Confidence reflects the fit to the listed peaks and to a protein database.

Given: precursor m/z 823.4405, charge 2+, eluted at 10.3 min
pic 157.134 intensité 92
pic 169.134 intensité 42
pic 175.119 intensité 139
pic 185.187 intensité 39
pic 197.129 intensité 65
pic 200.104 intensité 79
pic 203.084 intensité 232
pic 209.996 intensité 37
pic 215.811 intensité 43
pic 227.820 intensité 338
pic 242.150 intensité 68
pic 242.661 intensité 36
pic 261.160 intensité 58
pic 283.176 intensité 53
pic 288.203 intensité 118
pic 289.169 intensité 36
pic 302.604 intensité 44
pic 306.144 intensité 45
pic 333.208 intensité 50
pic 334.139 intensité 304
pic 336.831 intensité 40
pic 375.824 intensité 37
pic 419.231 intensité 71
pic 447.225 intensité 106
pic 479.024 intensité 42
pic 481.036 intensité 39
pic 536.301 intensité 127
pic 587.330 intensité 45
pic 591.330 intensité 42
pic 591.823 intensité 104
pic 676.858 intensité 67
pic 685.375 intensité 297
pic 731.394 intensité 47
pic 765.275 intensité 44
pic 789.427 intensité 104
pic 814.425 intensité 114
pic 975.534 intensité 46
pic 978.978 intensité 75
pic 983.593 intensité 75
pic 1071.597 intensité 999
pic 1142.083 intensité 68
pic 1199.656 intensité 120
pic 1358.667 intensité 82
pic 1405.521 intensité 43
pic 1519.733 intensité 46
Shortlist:
1) ADFLQPGKTTPMLAR (prob. 90%)
Calculated mass: 1644.8658 Da; Precursor error: +0.4 ppm; Intensity explained: 50%; Bond coverage: 6 of 14; Observed mass: 1644.866 Da; Order not fixed by the main ion series: A1-F3, P6-K8, P11-A14
Explained peaks:
y(1)	175.119
LQ internal	242.150
FL internal	261.160
PGK internal	283.176
a(3)	306.144
b(3)	334.139
a(4)	419.231
b(4)	447.225
y(10)^2+	536.301
y(5)	587.330
y(11)-H2O^2+	591.330
y(11)-NH3^2+	591.823
y(7)	789.427
y(10)	1071.597
y(11)	1199.656

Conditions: Recorded for this sample: material: bacterial colonies isolated from retail chicken meat; medium: selective agar, microaerobic, 37 °C; extract: whole-cell lysate, in-gel trypsin digest. Digestion of the proteins employed trypsin. The instrument in this experiment was Orbitrap Exploris 240.